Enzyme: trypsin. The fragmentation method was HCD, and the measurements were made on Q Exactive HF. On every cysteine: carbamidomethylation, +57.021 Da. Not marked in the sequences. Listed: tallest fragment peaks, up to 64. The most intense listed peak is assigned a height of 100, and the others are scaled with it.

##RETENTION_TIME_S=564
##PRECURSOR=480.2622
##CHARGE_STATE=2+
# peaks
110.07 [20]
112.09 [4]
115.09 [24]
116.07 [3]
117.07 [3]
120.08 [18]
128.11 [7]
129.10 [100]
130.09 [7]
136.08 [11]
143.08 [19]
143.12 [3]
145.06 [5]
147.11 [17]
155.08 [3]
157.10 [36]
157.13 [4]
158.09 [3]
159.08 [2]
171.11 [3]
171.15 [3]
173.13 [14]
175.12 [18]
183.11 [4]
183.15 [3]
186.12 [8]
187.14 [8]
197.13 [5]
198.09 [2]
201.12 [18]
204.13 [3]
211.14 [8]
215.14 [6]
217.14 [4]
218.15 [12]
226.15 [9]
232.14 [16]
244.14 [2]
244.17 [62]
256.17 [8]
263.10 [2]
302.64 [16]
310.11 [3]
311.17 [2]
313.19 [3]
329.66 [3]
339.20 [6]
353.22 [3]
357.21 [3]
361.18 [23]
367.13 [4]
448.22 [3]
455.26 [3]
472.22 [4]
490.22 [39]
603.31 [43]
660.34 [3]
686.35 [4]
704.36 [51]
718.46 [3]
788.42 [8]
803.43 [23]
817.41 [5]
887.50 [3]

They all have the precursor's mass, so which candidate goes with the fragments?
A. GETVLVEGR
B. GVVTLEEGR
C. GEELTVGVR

Candidate B.

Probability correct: 99%
Fragment assignments:
129.10,a2
704.36,y6
603.31,y5
490.22,y4
157.10,b2
803.43,y7
361.18,y3
201.12,VT internal
175.12,y1
232.14,y2
173.13,VT-CO internal
256.17,b3
187.14,TL-CO internal
339.20,b4-H2O
215.14,TL internal
197.13,TL-H2O internal
183.11,VT-H2O internal
686.35,y6-H2O
472.22,y4-H2O
112.09,imm. R-NH3
158.09,y1-NH3
357.21,b4